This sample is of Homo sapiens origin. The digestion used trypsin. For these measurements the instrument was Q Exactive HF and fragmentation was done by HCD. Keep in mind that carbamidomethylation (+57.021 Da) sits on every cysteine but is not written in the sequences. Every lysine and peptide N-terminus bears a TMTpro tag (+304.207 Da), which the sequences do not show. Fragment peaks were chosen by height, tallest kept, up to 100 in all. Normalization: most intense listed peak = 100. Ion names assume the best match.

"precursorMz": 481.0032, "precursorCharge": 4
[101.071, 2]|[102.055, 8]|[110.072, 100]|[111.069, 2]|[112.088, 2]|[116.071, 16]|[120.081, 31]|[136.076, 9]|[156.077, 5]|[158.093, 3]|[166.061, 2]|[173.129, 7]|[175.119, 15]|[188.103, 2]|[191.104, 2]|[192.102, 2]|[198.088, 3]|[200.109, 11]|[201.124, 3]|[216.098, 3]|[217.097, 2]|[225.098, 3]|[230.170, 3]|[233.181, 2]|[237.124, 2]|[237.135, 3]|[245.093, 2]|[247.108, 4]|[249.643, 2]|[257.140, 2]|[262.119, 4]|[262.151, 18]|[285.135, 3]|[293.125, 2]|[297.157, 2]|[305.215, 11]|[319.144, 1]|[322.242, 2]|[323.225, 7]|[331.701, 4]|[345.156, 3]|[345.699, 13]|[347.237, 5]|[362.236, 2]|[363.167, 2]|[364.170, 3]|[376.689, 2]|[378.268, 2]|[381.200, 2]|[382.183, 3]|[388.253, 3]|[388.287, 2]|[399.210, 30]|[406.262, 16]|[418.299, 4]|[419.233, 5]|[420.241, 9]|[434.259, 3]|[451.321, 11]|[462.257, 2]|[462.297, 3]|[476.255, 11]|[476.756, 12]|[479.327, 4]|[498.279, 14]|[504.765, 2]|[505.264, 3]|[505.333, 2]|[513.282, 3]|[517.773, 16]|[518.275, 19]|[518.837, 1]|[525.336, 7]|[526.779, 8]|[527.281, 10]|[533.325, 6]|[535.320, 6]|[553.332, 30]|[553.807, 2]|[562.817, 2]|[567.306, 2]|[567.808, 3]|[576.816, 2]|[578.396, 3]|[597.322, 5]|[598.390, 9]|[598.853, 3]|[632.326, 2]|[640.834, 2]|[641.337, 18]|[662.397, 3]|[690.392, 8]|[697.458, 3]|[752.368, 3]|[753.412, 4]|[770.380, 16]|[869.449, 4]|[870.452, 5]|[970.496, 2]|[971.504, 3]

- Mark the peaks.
  175.119 y1 +R; 262.151 y2 +S; 399.210 y3 +H; 200.109 y3++; 498.279 y4 +V; 249.643 y4++; 641.337 y5 +E(me); 770.380 y6 +E; 869.449 y7 +V; 970.496 y8 +T; 406.262 b1 +T; 553.332 b2 +F; 690.392 b3 +H; 345.699 b3++; 419.233 b4++ +F; 476.255 b5++ +N; 526.779 b6++ +T; 640.834 b8++ +VE; 158.093 y1-NH3; 381.200 y3-H2O; 382.183 y3-NH3; 191.104 y3-H2O++; 752.368 y6-H2O; 376.689 y6-H2O++; 535.320 b2-H2O; 517.773 b6-H2O++; 567.306 b7-H2O++; 632.326 b8-NH3++; 378.268 a1; 525.336 a2; 662.397 a3; 173.129 int TV-CO; 188.103 int NT-CO; 198.088 int NT-H2O; 201.124 int TV; 216.098 int NT; 225.098 int HS; 237.135 int VH; 257.140 int FH-CO; 262.119 int FN; 285.135 int FH; 345.156 int FNT-H2O; 363.167 int FNT; 102.055 Imm-E; 110.072 Imm-H; 112.088 Imm-R-NH3; 120.081 Imm-F; 305.215 tag ion; 476.756 b5++ M+1; 518.275 b6-H2O++ M+1; 527.281 b6++ M+1; 971.504 y8 M+1

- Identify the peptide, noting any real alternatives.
  - TFHFNTVEE(me)VHSR (90%)

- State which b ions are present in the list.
  b1, b2, b3, b4, b5, b6 and b8.

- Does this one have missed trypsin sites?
  There are none.

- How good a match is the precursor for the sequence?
  Error +1.2 ppm vs. calculated m/z 481.0026.

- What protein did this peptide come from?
  Leukocyte elastase inhibitor (SERPINB1, P30740), residues 57 to 69.